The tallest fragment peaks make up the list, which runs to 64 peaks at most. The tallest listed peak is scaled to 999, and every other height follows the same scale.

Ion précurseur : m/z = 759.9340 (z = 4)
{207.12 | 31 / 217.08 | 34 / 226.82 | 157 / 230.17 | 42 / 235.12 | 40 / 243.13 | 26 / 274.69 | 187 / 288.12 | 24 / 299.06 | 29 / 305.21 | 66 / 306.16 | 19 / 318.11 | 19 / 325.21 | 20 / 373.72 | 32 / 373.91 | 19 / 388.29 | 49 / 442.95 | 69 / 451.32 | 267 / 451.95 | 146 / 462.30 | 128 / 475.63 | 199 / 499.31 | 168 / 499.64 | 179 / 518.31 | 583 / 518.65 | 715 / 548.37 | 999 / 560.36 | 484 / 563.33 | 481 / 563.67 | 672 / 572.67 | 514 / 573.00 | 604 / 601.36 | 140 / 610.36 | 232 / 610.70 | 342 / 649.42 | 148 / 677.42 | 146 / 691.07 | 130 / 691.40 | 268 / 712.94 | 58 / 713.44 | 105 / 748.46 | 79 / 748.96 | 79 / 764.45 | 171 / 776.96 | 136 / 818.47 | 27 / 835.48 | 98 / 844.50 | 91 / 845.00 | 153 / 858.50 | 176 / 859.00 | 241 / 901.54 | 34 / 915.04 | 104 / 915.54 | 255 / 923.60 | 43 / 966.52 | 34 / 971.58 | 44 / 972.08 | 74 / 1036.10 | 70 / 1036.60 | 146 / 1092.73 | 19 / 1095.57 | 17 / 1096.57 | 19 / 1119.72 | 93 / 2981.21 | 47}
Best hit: (tmtpro)-WK(tmtpro)PVPHAAGYIIEMADTPK(tmtpro)
Confidence: 0.99
Mods: a TMTpro tag on the N-terminus, a TMTpro tag on K2 and a TMTpro tag on K19; Elemental formula: C123[13C]21H225N27[15N]6O35S; Calculated monoisotopic mass: 3035.7088 Da; Precursor mass error: -0.6 ppm; Share of listed intensity explained: 78%; Cleavages seen: 15 of 18; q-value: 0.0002; Protein: FecR protein domain-containing protein (Bd3031, Q6MIW4); Residues: 739-757; Precursor neutral mass: 3035.707 Da; Order taken from the database: W1-K2, P3-V4, P5-H6
Labelled peaks:
207.12,internal PH-CO
217.08,internal DT
235.12,internal PH
243.13,internal IE
274.69,y2²⁺
288.12,internal ADT
305.21,cleaved tag
306.16,internal PHA
318.11,internal MAD
325.21,y3²⁺
373.72,y4-H2O²⁺
451.32,y1
451.95,b6³⁺
462.30,b2²⁺
475.63,b7³⁺
499.31,b8³⁺
499.64,b8³⁺ 13C
518.31,b9³⁺
518.65,b9³⁺ 13C
548.37,y2
560.36,b4²⁺
572.67,b10³⁺
573.00,b10³⁺ 13C
610.36,b11³⁺
610.70,b11³⁺ 13C
649.42,y3
677.42,b6²⁺
691.07,b13³⁺
691.40,b13³⁺ 13C
712.94,b7²⁺
748.46,b8²⁺
748.96,b8²⁺ 13C
764.45,y4
776.96,b9²⁺
835.48,y5
858.50,b10²⁺
859.00,b10²⁺ 13C
915.04,b11²⁺
923.60,b2
966.52,y6
971.58,b12²⁺
972.08,b12²⁺ 13C
1036.10,b13²⁺
1036.60,b13²⁺ 13C
1095.57,y7
1096.57,y7 13C
1119.72,b4

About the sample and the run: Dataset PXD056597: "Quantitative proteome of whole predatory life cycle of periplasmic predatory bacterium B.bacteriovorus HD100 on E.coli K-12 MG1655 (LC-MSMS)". Sample from Bdellovibrio bacteriovorus HD100. Sample details: strain: HD100 and K-12 MG1655; material: cell pellet; genotype: wild type; medium: Ca/HEPES buffer. Proteins were cut into peptides with trypsin. MS/MS acquired on Orbitrap Fusion Lumos.